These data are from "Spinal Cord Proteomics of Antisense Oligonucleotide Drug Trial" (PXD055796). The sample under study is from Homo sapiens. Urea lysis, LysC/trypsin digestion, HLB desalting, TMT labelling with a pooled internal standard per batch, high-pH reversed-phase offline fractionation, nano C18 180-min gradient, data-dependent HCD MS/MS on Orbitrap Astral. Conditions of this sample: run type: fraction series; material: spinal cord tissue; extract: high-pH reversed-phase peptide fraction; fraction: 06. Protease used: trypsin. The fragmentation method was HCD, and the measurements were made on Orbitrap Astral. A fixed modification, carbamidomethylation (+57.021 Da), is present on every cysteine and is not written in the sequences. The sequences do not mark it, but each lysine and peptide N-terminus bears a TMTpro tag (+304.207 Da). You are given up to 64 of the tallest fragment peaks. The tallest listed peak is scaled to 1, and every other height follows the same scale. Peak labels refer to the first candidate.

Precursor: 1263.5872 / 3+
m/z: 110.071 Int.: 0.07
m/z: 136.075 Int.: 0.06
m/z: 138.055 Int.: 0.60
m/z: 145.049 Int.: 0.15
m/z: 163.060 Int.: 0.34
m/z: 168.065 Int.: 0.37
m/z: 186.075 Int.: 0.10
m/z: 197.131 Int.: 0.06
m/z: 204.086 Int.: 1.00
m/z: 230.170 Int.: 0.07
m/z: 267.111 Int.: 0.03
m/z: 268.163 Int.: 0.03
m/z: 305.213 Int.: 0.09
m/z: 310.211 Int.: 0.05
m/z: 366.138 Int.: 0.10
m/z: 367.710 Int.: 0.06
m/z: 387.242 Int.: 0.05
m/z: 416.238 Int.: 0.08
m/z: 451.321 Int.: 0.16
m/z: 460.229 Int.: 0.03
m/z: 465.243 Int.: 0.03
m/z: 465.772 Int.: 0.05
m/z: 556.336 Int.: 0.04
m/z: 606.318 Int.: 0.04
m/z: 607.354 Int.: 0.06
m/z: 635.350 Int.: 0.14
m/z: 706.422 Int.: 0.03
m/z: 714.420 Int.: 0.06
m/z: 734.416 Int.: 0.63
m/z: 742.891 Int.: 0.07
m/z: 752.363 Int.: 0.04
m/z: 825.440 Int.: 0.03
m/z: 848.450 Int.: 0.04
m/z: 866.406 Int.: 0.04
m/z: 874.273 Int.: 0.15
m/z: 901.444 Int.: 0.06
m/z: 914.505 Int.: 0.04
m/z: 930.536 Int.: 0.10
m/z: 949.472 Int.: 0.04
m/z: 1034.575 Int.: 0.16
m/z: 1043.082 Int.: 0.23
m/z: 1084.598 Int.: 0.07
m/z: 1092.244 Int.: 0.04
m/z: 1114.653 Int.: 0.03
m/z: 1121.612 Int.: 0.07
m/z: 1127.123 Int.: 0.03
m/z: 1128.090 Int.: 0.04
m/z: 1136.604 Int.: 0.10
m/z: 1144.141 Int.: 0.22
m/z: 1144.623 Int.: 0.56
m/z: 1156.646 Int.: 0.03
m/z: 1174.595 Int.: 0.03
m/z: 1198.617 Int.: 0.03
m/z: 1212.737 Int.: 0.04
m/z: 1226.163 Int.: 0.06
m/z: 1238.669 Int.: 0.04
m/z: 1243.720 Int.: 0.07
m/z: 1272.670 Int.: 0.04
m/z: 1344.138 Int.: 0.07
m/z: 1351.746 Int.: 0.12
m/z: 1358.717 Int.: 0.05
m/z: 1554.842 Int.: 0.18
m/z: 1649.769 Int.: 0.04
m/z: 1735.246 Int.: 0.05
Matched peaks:
mz,ion
451.321,y1
1351.746,y9
465.243,b1
635.350,b3
734.416,b4
930.536,b6
1114.653,b8
825.440,y4-NH3
607.354,a3
706.422,a4
138.055,HexNAc fragment
168.065,HexNAc-2H2O
186.075,HexNAc-H2O
204.086,HexNAc
366.138,HexHexNAc
1043.082,Y0^2+
1144.623,Y1^2+
310.211,int(LVP)
136.075,immonium Y
305.213,intact tag
Matches:
* CGLVPVLAENYN(HexNAc2Hex8)K isolated at M+1 - high
Modifications: an N-glycan of composition HexNAc2Hex8 on N12
Formula: C145[13C]14H261N21[15N]4O76S
Calculated mass: 3786.7399 Da
Intensity explained: 59%
Backbone bonds with an ion: 6 of 12
Protein match: Serotransferrin (TF, P02787)
Protein positions: 421-433
Organism: Homo sapiens
Stretches of unproven order: G2-L3, P5-V6, L7-A8, E9-N12